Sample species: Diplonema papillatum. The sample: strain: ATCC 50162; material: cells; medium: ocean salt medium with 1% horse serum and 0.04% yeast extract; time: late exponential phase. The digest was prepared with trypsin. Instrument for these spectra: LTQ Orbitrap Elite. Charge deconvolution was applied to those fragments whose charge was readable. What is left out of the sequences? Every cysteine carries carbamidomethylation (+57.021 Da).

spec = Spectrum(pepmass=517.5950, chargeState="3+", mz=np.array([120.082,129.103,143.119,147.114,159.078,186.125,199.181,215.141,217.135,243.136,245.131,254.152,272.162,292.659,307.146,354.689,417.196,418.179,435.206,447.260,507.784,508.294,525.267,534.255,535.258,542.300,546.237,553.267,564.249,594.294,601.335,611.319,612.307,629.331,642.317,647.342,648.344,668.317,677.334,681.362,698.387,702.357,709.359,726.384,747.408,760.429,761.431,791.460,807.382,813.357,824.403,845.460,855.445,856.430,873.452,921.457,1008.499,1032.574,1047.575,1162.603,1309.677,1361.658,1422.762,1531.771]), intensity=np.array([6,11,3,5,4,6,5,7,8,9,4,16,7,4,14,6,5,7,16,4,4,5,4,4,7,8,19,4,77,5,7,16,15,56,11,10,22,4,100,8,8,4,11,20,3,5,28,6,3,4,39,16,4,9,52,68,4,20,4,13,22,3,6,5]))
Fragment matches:
  120.082 F immonium
  129.103 y1-18
  147.114 y1
  186.125 b2
  215.141 int. LE-28
  217.135 int. PF-28
  243.136 int. LE
  245.131 int. PF
  307.146 y2
  354.689 b7-18^2+
  417.196 y3-18
  418.179 y3-17
  435.206 y3
  525.267 b5-17
  542.300 b5
  546.237 y4-18
  564.249 y4
  601.335 a6
  611.319 b6-18
  612.307 b6-17
  629.331 b6
  677.334 y5
  698.387 a7
  709.359 b7-17
  726.384 b7
  807.382 y6-17
  824.403 y6
  845.460 a8
  855.445 b8-18
  856.430 b8-17
  873.452 b8
  921.457 y7
  1008.499 y8
Leading candidate: GKLENSPFIEQCK at M+1
Conf.: 99%
Next best: none
Modified residues: only the fixed ones
Elemental formula: C67H108N18O22S
Matched intensity: 72%
Protein: Heat shock protein 90 (HSP-90, Q8I8Z4)
Location: 459-471